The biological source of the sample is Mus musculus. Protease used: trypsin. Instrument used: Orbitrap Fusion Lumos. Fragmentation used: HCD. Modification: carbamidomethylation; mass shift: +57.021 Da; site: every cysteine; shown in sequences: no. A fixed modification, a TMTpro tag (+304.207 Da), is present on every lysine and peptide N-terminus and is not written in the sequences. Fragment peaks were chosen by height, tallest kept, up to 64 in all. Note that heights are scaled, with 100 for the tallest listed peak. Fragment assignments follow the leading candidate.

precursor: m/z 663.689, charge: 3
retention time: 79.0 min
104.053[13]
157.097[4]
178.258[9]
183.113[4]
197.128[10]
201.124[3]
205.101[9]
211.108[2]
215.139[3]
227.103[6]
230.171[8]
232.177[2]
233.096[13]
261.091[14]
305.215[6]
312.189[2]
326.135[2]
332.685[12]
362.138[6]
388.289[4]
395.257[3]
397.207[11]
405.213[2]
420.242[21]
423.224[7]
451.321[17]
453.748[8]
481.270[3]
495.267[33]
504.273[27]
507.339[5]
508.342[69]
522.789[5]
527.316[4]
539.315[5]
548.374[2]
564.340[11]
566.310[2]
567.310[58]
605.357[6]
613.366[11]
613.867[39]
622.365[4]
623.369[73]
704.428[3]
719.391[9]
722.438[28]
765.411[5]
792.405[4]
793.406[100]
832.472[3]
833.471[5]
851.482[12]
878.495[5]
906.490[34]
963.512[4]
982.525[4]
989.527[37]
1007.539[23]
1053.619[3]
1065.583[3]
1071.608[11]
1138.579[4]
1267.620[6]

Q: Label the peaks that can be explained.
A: 451.321 y1 | 508.342 y2 | 623.369 y3 | 312.189 y3^2 | 722.438 y4 | 851.482 y5 | 982.525 y6 | 420.242 b1 | 567.310 b2 | 793.406 b4 | 906.490 b5 | 1007.539 b6 | 1138.579 b7 | 1267.620 b8 | 605.357 y3-H2O | 704.428 y4-H2O | 833.471 y5-H2O | 989.527 b6-H2O | 539.315 a2 | 765.411 a4 | 878.495 a5 | 197.128 LT-H2O internal | 205.101 TM-CO internal | 215.139 LT internal | 227.103 PE internal | 233.096 TM internal | 261.091 ME internal | 362.138 TME internal | 104.053 M immonium | 305.215 tag ion

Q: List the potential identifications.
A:
* DFPELTMEVDGK 99%

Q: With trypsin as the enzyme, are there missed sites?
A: None.

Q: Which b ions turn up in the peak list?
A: b1, b2, b4, b5, b6, b7 and b8.

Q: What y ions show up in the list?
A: y1, y2, y3, y4, y5 and y6.

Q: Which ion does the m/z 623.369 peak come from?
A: Ion: y3. m/z: 623.369. Corresponds to the last 3 residues (DGK), charge 1+.